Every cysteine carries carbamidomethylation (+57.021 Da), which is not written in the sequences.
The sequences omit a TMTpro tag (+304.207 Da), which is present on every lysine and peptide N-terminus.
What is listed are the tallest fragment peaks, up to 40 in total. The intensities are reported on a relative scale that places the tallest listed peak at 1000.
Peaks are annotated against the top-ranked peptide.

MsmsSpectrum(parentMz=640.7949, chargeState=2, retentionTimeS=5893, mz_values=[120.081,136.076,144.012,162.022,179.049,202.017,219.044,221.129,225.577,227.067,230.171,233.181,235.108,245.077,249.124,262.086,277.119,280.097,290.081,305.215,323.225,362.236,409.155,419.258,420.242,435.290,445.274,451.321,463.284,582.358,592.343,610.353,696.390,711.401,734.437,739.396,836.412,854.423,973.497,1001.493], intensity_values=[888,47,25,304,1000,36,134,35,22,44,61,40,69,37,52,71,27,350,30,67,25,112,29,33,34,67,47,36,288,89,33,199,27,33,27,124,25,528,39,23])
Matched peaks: y1 at 179.049; y2 at 280.097; b1 at 362.236; b2 at 463.284; b3 at 610.353; b4 at 739.396; b5 at 854.423; b6 at 1001.493; y2-H2O at 262.086; y3-H2O at 409.155; b2-H2O at 445.274; b3-H2O at 592.343; b5-H2O at 836.412; a2 at 435.290; a3 at 582.358; a4 at 711.401; a6 at 973.497; int TF-CO at 221.129; int ED-H2O at 227.067; int ED at 245.077; int TF at 249.124; int FE at 277.119; immonium F at 120.081; cleaved tag at 305.215
Rank 1: GTFEDFTC (firm, 99%)
Mods: only the fixed ones | Chemical formula: C50[13C]7H82N10[15N]2O19S | Theoretical neutral mass: 1279.5715 Da | Bonds covered: 7 of 7 | Residues whose order the peaks leave open: none

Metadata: Taxon: Rattus norvegicus. Sample conditions: material: whole brain. Digestion protease: trypsin. Setup: Orbitrap Fusion, HCD.